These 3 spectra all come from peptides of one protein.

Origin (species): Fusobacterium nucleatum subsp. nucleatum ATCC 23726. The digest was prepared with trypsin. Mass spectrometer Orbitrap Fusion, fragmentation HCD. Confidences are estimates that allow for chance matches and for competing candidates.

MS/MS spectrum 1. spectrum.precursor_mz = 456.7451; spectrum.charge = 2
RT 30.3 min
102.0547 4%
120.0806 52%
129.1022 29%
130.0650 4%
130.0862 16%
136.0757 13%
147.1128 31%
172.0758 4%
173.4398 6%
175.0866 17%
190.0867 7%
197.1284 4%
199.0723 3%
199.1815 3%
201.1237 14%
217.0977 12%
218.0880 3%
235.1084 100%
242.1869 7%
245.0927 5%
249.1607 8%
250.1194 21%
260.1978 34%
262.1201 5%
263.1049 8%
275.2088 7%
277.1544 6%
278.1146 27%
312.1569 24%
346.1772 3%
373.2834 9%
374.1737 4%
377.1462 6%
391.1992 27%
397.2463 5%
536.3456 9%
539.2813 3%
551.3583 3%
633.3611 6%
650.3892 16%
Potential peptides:
- DFNYILK, 0.99
Fragment matches:
102.0547 4% = ?
120.0806 52% = immonium F
129.1022 29% = y_1-H2O+
130.0650 4% = ?
130.0862 16% = y_1-NH3+
136.0757 13% = immonium Y
147.1128 31% = y_1+
172.0758 4% = ?
173.4398 6% = ?
175.0866 17% = ?
190.0867 7% = ?
197.1284 4% = ?
199.0723 3% = ?
199.1815 3% = ?
201.1237 14% = ?
217.0977 12% = ?
218.0880 3% = ?
235.1084 100% = a_2+
242.1869 7% = y_2-H2O+
245.0927 5% = b_2-H2O+
249.1607 8% = int YI-CO
250.1194 21% = int NY-CO
260.1978 34% = y_2+
262.1201 5% = int FN
263.1049 8% = b_2+
275.2088 7% = ?
277.1544 6% = int YI
278.1146 27% = int NY
312.1569 24% = ?
346.1772 3% = ?
373.2834 9% = y_3+
374.1737 4% = ?
377.1462 6% = b_3+
391.1992 27% = int NYI
397.2463 5% = ?
536.3456 9% = y_4+
539.2813 3% = ?
551.3583 3% = ?
633.3611 6% = y_5-NH3+
650.3892 16% = y_5+

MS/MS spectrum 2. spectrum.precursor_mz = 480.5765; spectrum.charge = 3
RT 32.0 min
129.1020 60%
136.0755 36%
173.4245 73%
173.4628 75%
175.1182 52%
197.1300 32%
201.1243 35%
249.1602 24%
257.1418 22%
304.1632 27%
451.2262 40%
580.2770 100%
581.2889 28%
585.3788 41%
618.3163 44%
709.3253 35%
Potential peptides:
- DLKFNLEEFER, 0.99
Fragment matches:
129.1020 60% = ?
136.0755 36% = ?
173.4245 73% = ?
173.4628 75% = ?
175.1182 52% = y_1+
197.1300 32% = ?
201.1243 35% = a_2+
249.1602 24% = ?
257.1418 22% = ?
304.1632 27% = y_2+
451.2262 40% = y_3+
580.2770 100% = y_4+
581.2889 28% = ?
585.3788 41% = ?
618.3163 44% = b_5+
709.3253 35% = y_5+

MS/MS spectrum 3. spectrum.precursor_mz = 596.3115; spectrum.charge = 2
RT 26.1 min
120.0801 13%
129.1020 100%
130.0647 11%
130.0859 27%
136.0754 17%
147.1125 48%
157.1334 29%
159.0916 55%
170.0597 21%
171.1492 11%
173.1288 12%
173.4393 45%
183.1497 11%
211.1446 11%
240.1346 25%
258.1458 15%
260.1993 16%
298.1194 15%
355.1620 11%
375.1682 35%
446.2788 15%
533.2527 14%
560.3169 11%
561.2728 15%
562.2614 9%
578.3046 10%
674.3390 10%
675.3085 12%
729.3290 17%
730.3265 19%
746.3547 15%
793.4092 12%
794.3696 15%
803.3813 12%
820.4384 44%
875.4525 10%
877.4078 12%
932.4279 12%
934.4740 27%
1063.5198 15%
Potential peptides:
- KENPYNWLK, 0.99
Fragment matches:
120.0801 13% = ?
129.1020 100% = y_1-H2O+
130.0647 11% = ?
130.0859 27% = y_1-NH3+
136.0754 17% = immonium Y
147.1125 48% = y_1+
157.1334 29% = ?
159.0916 55% = immonium W
170.0597 21% = ?
171.1492 11% = ?
173.1288 12% = ?
173.4393 45% = ?
183.1497 11% = ?
211.1446 11% = ?
240.1346 25% = b_2-H2O+
258.1458 15% = b_2+
260.1993 16% = y_2+
298.1194 15% = ?
355.1620 11% = b_3-NH3+
375.1682 35% = int NPY
446.2788 15% = y_3+
533.2527 14% = ?
560.3169 11% = y_4+
561.2728 15% = ?
562.2614 9% = ?
578.3046 10% = ?
674.3390 10% = ?
675.3085 12% = ?
729.3290 17% = b_6-NH3+
730.3265 19% = ?
746.3547 15% = b_6+
793.4092 12% = ?
794.3696 15% = ?
803.3813 12% = ?
820.4384 44% = y_6+
875.4525 10% = ?
877.4078 12% = ?
932.4279 12% = b_7+
934.4740 27% = y_7+
1063.5198 15% = y_8+

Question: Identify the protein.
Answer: Glycosyltransferase, group 1 family protein (HMPREF0397_0424, D5RB39).

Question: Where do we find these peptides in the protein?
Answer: DFNYILK (62-68), KENPYNWLK (281-289), DLKFNLEEFER (358-368).

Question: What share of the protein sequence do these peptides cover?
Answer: Coverage: 27 of 381 residues, 7%.